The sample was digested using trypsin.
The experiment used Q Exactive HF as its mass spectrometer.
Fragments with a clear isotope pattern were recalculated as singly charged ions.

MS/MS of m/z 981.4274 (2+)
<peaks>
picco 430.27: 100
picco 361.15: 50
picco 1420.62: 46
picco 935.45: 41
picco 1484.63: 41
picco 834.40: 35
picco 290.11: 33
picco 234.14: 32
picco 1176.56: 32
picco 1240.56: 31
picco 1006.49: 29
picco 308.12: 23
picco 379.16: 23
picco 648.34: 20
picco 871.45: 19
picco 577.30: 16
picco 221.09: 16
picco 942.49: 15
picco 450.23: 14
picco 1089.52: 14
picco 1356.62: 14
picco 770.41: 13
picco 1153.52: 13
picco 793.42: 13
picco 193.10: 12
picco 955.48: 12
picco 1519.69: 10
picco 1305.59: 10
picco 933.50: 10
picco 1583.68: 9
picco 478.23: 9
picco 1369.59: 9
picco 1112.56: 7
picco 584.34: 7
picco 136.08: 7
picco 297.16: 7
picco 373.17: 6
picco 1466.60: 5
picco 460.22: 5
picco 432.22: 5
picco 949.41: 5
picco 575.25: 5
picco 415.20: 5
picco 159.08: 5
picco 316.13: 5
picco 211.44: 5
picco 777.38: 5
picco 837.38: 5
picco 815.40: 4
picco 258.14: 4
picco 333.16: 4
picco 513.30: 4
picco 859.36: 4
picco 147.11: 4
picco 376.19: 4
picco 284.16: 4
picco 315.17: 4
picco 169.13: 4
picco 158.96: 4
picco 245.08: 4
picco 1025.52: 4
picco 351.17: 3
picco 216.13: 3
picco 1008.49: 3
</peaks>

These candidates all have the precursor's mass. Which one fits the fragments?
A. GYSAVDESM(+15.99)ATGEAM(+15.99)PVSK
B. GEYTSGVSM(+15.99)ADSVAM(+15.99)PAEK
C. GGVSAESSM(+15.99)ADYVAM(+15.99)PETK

Choice A (GYSAVDESM(+15.99)ATGEAM(+15.99)PVSK).

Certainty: secure
Fragment matches: 430.27 -> y4, 361.15 -> b4-H2O, 1420.62 -> y14-CH4SO, 935.45 -> y9, 1484.63 -> y14, 834.40 -> y8, 290.11 -> b3-H2O, 234.14 -> y2, 1176.56 -> y12-CH4SO, 1240.56 -> y12, 1006.49 -> y10, 308.12 -> b3, 379.16 -> b4, 648.34 -> y6, 871.45 -> y9-CH4SO, 577.30 -> y5, 221.09 -> b2, 942.49 -> y10-CH4SO, 450.23 -> a5, 1089.52 -> y11-CH4SO, 770.41 -> y8-CH4SO, 1153.52 -> y11, 193.10 -> a2, 1519.69 -> y15-CH4SO, 1583.68 -> y15, 478.23 -> b5, 1369.59 -> y13, 584.34 -> y6-CH4SO, 136.08 -> Imm-Y, 373.17 -> internal-SAVD, 460.22 -> b5-H2O, 575.25 -> b6-H2O, 159.08 -> internal-SA, 777.38 -> y7, 258.14 -> internal-SAV, 513.30 -> y5-CH4SO, 147.11 -> y1, 284.16 -> internal-PVS, 245.08 -> internal-DE, 351.17 -> a4, 216.13 -> y2-H2O